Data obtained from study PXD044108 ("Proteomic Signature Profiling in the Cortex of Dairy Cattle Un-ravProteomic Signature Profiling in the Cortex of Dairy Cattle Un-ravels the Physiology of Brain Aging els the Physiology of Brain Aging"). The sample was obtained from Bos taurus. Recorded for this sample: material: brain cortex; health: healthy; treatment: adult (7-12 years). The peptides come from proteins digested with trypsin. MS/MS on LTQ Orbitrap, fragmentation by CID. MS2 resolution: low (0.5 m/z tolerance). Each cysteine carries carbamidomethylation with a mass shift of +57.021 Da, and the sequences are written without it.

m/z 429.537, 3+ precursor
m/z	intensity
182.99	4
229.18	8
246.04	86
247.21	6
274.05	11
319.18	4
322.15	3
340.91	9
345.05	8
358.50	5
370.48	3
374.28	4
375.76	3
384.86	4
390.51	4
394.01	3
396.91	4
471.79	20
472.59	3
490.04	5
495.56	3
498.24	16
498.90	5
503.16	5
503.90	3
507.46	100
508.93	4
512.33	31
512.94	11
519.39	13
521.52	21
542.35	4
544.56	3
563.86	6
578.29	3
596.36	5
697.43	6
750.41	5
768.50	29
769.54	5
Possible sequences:
* CLATNAHGTDAR (very likely)
Modified residues: only the fixed ones
Theoretical neutral mass: 1285.5833 Da
Intensity explained: 75%
Cleavages seen: 5 of 11
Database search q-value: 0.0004
Organism: Bos taurus
Measured neutral mass: 1285.589 Da
Residues the ladder does not order: T4-H7, G8-D10, A11-R12
Labelled peaks:
229.18	y2-NH3
246.04	y2 or a2
274.05	b2
345.05	b3
384.86	b7 2+
471.79	y9 2+
498.24	y10-H2O 2+
507.46	y10 2+
512.33	b10-H2O 2+
519.39	y5
521.52	b10 2+
563.86	y11 2+
768.50	b7
769.54	b7 iso1